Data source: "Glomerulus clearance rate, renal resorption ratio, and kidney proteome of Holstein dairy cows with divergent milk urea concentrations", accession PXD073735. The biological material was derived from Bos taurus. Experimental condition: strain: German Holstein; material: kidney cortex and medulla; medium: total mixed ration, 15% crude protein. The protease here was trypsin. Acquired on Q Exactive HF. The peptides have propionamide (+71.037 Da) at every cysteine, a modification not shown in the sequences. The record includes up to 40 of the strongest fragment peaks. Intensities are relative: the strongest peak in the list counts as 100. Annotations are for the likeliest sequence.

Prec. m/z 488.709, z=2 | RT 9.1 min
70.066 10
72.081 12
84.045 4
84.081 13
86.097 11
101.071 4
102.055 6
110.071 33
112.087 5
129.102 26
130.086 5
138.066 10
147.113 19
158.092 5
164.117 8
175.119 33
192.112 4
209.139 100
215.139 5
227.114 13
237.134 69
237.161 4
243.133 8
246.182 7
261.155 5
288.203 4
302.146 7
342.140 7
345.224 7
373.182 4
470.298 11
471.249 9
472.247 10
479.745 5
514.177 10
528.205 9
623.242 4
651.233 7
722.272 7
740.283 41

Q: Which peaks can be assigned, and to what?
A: a2 at 209.139, b2 at 237.134, y7 at 740.283, imm H at 110.071, y2 at 227.114, imm V at 72.081, imm P at 70.066, internal PDGED at 514.177, y5 at 528.205, internal PDGEDH at 651.233, y3 at 342.140, y7-H2O at 722.272, imm E at 102.055, imm E-H2O at 84.045

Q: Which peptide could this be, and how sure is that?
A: HVPDGEDHA (99%)

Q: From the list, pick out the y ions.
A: y2, y3, y5 and y7.

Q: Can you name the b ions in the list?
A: b2.

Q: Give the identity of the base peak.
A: m/z 209.139 = a2; the first 2 residues (HV), charge 1+, minus CO.

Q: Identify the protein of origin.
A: Lysosomal acid phosphatase (ACP2, Q0P5F0), residues 415 to 423.